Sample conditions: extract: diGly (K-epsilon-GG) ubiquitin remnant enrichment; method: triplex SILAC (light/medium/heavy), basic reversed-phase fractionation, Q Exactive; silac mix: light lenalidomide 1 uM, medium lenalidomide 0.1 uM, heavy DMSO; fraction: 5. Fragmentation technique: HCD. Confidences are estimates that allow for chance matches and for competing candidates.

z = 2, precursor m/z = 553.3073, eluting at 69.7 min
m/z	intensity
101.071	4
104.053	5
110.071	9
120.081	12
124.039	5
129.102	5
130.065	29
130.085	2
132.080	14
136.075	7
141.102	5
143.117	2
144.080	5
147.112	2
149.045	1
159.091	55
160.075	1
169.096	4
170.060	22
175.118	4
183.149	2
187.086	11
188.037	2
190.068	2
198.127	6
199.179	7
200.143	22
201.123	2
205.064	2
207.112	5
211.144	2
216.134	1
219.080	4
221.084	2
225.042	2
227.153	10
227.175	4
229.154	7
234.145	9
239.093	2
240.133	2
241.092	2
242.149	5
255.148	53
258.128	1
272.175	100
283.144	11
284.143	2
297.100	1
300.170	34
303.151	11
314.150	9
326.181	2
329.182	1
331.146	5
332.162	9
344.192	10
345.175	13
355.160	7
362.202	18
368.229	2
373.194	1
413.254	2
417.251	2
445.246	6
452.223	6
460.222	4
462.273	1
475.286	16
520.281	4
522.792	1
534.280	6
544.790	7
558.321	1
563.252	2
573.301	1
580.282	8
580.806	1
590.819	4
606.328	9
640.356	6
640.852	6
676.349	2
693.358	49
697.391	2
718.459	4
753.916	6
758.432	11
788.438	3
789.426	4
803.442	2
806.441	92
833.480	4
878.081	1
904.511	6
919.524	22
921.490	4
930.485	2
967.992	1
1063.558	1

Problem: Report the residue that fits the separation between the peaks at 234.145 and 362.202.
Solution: A gap of 128.057 fits glutamine (Q), residue mass 128.059.

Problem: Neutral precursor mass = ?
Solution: Multiplying (m/z − 1.00728) by 2 gives a neutral mass of 1104.600 Da.

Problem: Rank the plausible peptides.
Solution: WLLSMIQSK
Match confidence: 0.99

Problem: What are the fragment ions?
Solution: [(101.07, "imm Q"), (104.05, "imm M"), (129.10, "y1-H2O"), (130.09, "y1-NH3"), (147.11, "y1"), (159.09, "imm W"), (199.18, "int LL-CO"), (201.12, "int LS"), (216.13, "y2-H2O"), (219.08, "int SM"), (227.18, "int LL"), (234.15, "y2"), (242.15, "int IQ"), (272.18, "a2"), (300.17, "b2"), (314.15, "int LSM-H2O"), (329.18, "int IQS"), (332.16, "int LSM"), (344.19, "y3-H2O"), (345.18, "y3-NH3"), (362.20, "y3"), (413.25, "b3"), (445.25, "int LLSM"), (460.22, "int SMIQ"), (475.29, "y4"), (544.79, "p-NH3(2+)"), (606.33, "y5"), (693.36, "y6"), (788.44, "y7-H2O"), (806.44, "y7"), (919.52, "y8")]

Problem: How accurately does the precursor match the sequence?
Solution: Computed m/z 553.3074, giving -0.1 ppm error.

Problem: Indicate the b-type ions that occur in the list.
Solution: b2 and b3.

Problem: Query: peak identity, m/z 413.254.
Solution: The signal at m/z 413.254 corresponds to b3, namely the first 3 residues (WLL), charge 1+.